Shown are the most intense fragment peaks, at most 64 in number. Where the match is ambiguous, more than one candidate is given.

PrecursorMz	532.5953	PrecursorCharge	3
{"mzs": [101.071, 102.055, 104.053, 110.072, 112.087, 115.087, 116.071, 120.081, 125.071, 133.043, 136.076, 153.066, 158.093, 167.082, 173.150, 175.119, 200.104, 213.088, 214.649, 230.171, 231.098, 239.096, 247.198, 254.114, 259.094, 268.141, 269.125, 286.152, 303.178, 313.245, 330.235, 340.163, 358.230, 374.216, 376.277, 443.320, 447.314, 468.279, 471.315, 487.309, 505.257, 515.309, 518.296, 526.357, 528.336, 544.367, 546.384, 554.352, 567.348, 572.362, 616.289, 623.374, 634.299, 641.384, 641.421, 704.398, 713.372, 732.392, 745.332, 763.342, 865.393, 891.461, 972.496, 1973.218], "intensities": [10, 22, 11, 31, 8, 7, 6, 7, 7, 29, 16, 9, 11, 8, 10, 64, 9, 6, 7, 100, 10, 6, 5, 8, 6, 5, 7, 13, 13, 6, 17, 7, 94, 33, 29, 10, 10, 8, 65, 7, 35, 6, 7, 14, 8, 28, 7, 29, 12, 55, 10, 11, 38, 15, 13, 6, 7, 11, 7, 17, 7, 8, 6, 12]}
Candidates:
1. [TMT6plex]-QLTC[Carbamidomethyl]TEEMAQR, probability 0.99
Calculated mass: 1594.7646 Da; Mass error: -0.3 ppm; Intensity explained: 69%; Bonds covered: 10 of 10; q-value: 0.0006; Taxon: Homo sapiens; Neutral mass: 1594.764 Da
Identified fragments: imm(Q) 101.071, imm(E) 102.055, imm(M) 104.053, imm(R-NH3) 112.087, imm(C(cam)) 133.043, y1-NH3 158.093, y1 175.119, int. AQ 200.104, int. TE-H2O 213.088, whole tag 230.171, int. TE 231.098, int. EE 259.094, y2-NH3 286.152, y2 303.178, a1 330.235, b1 358.230, y3 374.216, a2 443.320, b2 471.315, y4 505.257, a3 544.367, b3-H2O 554.352, b3 572.362, y5-H2O 616.289, y5 634.299, a4 704.398, b4 732.392, y6-H2O 745.332, y6 763.342

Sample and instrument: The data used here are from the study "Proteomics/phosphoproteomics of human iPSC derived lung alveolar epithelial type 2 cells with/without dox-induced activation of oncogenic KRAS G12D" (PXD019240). The analysed material came from Homo sapiens. Recorded for this sample: strain: iPSC line with NKX2-1 GFP and SFTPC tdTomato reporters; material: iPSC-derived alveolar epithelial type 2 cells; genotype: doxycycline-inducible KRAS G12D in AAVS1; extract: whole proteome; tmt mix: doxycycline vs vehicle. The enzyme used for digestion was trypsin. Mass spectrometer: Q Exactive HF-X. Charge deconvolution was applied to those fragments whose charge was readable.